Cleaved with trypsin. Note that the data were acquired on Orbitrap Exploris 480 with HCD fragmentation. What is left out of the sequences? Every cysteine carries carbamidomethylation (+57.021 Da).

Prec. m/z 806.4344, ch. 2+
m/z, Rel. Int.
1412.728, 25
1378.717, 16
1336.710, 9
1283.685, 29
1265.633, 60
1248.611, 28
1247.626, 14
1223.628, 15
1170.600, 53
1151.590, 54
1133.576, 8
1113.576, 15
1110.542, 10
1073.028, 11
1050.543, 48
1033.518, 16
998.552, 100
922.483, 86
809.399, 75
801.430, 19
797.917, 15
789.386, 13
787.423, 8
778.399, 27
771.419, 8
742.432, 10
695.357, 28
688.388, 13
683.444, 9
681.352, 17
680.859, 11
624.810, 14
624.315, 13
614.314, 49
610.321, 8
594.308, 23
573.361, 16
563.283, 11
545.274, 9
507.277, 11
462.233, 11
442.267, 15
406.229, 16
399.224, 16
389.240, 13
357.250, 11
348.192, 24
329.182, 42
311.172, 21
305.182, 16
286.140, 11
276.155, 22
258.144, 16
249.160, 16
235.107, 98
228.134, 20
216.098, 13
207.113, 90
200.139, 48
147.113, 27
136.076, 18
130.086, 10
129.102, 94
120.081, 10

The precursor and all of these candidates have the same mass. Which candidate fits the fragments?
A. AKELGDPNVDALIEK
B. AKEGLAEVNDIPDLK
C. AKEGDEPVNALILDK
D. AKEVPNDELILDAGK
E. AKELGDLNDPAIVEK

A. In terms of matched b and y ions, the counts are 17 for A, 6 for B, 5 for C, 5 for D and 13 for E.

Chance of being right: 0.99
Explained peaks:
* 998.552 = y9
* 129.102 = y1-H2O
* 1170.600 = y11
* 614.314 = b6
* 200.139 = b2
* 329.182 = b3
* 1283.685 = y12
* 147.113 = y1
* 1412.728 = y13
* 276.155 = y2
* 311.172 = b3-H2O
* 573.361 = y5
* 399.224 = internal VDAL
* 258.144 = y2-H2O
* 442.267 = b4
* 1113.576 = y10
* 1223.628 = b12
* 797.917 = prec-NH3 2+
* 688.388 = y6
* 389.240 = y3
* 286.140 = internal LGD
* 1110.542 = b11
* 130.086 = y1-NH3
* 1336.710 = b13
* 610.321 = internal PNVDAL
Another precursor seems to contribute: SFLNTQLNTSTTGTK (2+, m/z 806.91): b2 235.107, y3 305.182, b3 348.192, y4 406.229, b4 462.233, y5 507.277, b5 563.283, y6 594.308, y7 695.357, y8 809.399, y9 922.483, y10 1050.543, y11 1151.590, y12 1265.633, y13 1378.717